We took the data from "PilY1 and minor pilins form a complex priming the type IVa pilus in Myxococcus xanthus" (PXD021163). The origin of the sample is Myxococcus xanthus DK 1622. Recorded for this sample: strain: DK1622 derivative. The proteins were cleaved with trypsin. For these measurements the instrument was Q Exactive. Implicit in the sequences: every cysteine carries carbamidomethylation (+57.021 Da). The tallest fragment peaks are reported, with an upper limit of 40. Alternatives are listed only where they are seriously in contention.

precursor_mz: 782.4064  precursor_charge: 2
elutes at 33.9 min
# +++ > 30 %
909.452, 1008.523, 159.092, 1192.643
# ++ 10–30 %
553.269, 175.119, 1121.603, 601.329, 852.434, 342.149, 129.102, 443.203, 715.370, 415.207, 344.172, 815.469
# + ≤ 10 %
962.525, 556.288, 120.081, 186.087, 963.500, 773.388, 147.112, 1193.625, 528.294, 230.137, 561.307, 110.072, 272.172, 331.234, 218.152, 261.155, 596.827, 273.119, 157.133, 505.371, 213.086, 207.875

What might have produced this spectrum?
GAGWALVGHNPSLER (secure, 99%)

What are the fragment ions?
{"y1 +R": 175.119, "y5": 601.329, "y6 +N": 715.370, "y7 +H": 852.434, "y8 +G": 909.452, "y9 +V": 1008.523, "y10 +L": 1121.603, "y10 2+": 561.307, "y11 +A": 1192.643, "y11 2+": 596.827, "b3 +GAG": 186.087, "b5 +WA": 443.203, "b6 +L": 556.288, "a5": 415.207, "a6": 528.294, "Imm-H": 110.072, "Imm-W": 159.092}

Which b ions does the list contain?
b3, b5 and b6.

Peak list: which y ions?
y1, y5, y6, y7, y8, y9, y10 and y11.

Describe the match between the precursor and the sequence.
theoretical_mz=782.4050; error=+1.8 ppm.